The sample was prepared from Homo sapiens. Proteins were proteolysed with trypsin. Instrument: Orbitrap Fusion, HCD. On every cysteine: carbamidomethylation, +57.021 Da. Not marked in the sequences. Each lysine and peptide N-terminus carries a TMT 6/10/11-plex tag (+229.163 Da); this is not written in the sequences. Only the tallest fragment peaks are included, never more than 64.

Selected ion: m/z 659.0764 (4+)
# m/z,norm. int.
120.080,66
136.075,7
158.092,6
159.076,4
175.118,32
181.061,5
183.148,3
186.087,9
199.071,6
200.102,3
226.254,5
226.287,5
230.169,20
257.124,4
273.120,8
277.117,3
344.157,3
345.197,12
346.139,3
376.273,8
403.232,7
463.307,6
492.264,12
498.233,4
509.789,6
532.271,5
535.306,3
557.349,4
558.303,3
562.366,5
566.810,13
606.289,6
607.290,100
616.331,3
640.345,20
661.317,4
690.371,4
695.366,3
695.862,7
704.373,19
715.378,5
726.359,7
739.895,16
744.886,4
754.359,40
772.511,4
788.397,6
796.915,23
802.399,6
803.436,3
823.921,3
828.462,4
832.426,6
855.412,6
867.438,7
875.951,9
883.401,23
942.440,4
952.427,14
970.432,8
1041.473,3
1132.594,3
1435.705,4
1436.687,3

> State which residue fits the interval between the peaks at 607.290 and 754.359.
The gap equals 147.069 and corresponds to phenylalanine (F), which has a residue mass of 147.068.

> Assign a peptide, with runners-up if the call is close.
{"DFDFESANAQFNKEEIDR": 0.99}

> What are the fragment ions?
120.080: imm(F)
158.092: y1-NH3
159.076: int SA
175.118: y1
186.087: int AN
200.102: int AQ
230.169: tag ion
257.124: int ANA
273.120: y2-NH3
277.117: int FE
344.157: int SANA
345.197: b1
403.232: y3
492.264: b2
509.789: y6++
532.271: y4
558.303: y7-NH3++
566.810: y7++
607.290: b3
640.345: y8++
661.317: y5
695.366: y9-H2O++
695.862: y9-NH3++
704.373: y9++
726.359: a4
739.895: y10++
754.359: b4
788.397: y11-NH3++
796.915: y11++
823.921: y12-NH3++
832.426: y12++
855.412: a5
867.438: y13-NH3++
875.951: y13++
883.401: b5
942.440: a6
952.427: b6-H2O
970.432: b6
1041.473: b7

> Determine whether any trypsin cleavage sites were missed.
1, C-terminal to K13.